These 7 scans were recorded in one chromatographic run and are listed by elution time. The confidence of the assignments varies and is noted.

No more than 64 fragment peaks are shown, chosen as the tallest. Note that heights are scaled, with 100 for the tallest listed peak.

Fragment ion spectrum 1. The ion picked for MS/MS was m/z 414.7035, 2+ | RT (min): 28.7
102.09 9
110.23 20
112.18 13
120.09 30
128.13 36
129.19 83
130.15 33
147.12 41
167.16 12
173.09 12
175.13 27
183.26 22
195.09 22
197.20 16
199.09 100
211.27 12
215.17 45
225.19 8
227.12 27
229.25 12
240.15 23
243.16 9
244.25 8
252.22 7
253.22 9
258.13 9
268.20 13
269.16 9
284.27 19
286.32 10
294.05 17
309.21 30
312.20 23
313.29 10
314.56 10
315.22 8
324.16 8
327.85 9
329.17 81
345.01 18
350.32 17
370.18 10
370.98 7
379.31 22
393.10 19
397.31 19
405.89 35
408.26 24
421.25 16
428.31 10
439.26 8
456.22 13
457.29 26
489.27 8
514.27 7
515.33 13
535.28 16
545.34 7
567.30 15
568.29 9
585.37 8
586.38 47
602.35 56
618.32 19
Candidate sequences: {"(+26.02)-AEGHNFK": "fair, 80%", "other": "speculative, 20%"}
Fragment annotation: imm. H (110.23) | imm. F (120.09) | y1-18 (129.19) | y1 (147.12) | a2 (199.09) | b2 (227.12) | b3 (284.27) | parent-18(2+) (405.89) | y3 (408.26) | b4 (421.25) | b5 (535.28) | y4 (545.34) | y5-17 (585.37) | y5 (602.35)

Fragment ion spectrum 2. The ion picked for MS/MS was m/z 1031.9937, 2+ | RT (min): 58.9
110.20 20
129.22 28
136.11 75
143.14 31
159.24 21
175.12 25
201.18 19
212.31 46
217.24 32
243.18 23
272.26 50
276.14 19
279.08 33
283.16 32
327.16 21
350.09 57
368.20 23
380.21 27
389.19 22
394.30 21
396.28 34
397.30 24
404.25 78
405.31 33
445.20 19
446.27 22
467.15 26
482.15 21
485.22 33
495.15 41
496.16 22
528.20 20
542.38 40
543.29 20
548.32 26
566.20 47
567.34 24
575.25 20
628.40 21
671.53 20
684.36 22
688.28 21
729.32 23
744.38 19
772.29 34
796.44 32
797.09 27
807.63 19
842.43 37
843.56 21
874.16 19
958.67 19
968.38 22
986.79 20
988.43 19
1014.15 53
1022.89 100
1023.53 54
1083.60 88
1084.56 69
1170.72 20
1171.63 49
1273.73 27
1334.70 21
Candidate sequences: {"TDYDAYYSPGSPLIDTRK at M+1": "firm, 99%"}
Modified residues: none | Order not shown by the fragments: T1-D2, P9-S11, P12-D15, T16-R17
Fragment annotation: imm. Y (136.11) | b2 (217.24) | b3 (380.21) | y3 (404.25) | a4 (467.15) | b4 (495.15) | y10(2+) (542.38) | b5-18 (548.32) | b5 (566.20) | b6 (729.32) | y7 (842.43) | y7 iso1 (843.56) | b17(2+) (958.67) | parent-18(2+) (1022.89) | y10 (1083.60) | y10 iso1 (1084.56) | y11 (1170.72)

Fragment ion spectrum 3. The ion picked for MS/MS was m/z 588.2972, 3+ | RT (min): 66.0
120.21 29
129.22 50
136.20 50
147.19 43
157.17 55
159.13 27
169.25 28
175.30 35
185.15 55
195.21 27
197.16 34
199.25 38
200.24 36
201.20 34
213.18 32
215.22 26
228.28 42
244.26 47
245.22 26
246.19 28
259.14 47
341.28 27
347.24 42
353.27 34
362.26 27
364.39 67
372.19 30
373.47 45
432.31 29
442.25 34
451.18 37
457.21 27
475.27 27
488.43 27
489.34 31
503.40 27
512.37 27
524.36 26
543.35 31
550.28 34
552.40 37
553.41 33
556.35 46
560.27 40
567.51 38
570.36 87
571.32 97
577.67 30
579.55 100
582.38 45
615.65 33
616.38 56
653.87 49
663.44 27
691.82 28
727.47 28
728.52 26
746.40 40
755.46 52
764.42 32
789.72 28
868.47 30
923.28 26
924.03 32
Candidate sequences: {"(+26.02)-SAEHVLTMLNEHEVK": "good, 85%", "other": "speculative, 15%"}
Modified residues: an acetaldehyde adduct on the N-terminus | Order not shown by the fragments: S1-A2, E3-H4, N10-E11, H12-E13
Fragment annotation: y1 (147.19) | a2 (157.17) | b2 (185.15) | y2 (246.19) | b4 (451.18) | y4 (512.37) | b5 (550.28) | parent-18(3+) (582.38) | b6 (663.44) | y6 (755.46) | b7 (764.42) | y7 (868.47)

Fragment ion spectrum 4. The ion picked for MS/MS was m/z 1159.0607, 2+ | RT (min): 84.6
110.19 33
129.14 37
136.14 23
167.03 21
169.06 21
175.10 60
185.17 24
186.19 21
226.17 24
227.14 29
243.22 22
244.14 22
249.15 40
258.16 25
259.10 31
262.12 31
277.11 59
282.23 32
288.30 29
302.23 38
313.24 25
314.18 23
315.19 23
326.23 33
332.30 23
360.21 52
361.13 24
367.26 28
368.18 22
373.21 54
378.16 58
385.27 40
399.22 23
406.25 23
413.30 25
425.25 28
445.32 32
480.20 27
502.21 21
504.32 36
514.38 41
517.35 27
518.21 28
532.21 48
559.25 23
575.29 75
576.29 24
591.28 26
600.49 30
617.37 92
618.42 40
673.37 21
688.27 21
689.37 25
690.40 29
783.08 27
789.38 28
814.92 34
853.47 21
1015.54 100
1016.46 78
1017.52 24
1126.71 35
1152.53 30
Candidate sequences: {"GIMAWEPGHLVYM(+15.99)VVPEESR at M+1": "tentative, 55%", "KNAVDEEIERLSQPGGSEDSR at M+1": "speculative, 10%", "other": "speculative, 35%"}
Fragment annotation, taking the likeliest candidate: imm. H (110.19) | imm. Y (136.14) | y1 (175.10) | y2-18 (244.14) | y2 (262.12) | b3 (302.23) | b4 (373.21) | y4-18 (502.21) | b5 (559.25) | y5 (617.37) | y5 iso1 (618.42) | b6 (688.27) | y14(2+) (814.92)

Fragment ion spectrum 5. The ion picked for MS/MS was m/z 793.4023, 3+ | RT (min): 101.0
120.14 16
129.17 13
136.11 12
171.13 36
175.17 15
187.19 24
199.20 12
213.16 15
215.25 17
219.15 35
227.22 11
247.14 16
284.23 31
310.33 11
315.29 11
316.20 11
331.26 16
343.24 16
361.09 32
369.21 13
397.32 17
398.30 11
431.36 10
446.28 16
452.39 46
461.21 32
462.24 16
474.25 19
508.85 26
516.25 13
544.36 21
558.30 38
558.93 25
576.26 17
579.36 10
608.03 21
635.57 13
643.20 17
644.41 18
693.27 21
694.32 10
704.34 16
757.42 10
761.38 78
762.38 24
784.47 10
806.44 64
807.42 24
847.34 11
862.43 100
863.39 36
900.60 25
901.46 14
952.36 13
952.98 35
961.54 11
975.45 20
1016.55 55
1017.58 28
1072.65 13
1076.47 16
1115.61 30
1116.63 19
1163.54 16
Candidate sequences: {"KSTLELGGN(+0.98)DVFVVLDDADLEK": "tentative, 45%", "other": "tentative, 55%"}
Fragment annotation: imm. F (120.14) | y1-18 (129.17) | b2-17 (199.20) | b10(2+) (508.85) | b11(2+) (558.30) | y18(2+) (975.45) | b10 (1016.55) | b11 (1115.61)

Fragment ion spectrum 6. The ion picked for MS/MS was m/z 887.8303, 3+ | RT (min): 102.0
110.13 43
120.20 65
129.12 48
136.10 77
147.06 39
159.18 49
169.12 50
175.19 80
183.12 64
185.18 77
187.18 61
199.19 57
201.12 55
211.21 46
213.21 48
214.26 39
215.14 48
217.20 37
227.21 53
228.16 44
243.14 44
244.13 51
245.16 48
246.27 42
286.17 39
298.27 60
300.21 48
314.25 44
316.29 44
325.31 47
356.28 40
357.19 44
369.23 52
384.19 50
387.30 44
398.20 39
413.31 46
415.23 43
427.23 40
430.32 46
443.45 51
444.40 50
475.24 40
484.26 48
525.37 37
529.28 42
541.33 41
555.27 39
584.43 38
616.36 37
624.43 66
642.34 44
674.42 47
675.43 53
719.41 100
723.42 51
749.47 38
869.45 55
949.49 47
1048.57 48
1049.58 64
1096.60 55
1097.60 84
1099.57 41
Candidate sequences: unknown

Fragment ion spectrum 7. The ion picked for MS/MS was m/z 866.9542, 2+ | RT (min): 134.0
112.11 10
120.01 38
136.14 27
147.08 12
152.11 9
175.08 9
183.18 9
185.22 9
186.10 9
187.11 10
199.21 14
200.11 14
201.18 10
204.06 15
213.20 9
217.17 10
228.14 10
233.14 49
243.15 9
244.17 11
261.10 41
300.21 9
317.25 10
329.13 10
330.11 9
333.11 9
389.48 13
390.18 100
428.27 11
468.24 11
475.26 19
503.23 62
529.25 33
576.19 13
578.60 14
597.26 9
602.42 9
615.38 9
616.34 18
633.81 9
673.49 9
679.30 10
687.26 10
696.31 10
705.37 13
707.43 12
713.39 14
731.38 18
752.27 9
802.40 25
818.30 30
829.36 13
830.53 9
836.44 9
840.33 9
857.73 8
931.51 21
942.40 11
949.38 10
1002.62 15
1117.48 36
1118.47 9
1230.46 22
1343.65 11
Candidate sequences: {"(+26.02)-SFELIDAILETAAEGK": "good, 90%"}
Modified residues: an acetaldehyde adduct on the N-terminus | Order not shown by the fragments: S1-F2
Fragment annotation: imm. F (120.01) | y1 (147.08) | y2-17 (187.11) | y2 (204.06) | a2 (233.14) | b2-18 (243.15) | b2 (261.10) | y3 (333.11) | b3 (390.18) | y5 (475.26) | b4 (503.23) | y6 (576.19) | b5 (616.34) | y7 (705.37) | b6-18 (713.39) | b6 (731.38) | b7 (802.40) | y8 (818.30) | y9 (931.51) | y10 (1002.62) | y11 (1117.48) | y11 iso1 (1118.47) | y13 (1343.65)

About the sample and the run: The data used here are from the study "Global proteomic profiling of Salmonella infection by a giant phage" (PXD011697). The specimen is from Salmonella phage SPN3US. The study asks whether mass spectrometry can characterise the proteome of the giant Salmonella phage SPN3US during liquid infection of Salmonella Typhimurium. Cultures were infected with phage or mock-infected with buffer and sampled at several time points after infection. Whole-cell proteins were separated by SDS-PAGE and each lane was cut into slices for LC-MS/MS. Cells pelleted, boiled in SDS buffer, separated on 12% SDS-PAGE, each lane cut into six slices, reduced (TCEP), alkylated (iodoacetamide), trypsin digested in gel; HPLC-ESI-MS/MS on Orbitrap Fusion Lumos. Recorded for this sample: material: cells; medium: M9CA medium with glucose. Digestion: trypsin. The spectra were recorded on Orbitrap Fusion Lumos. The fragment scans are low resolution (about ±0.5 m/z).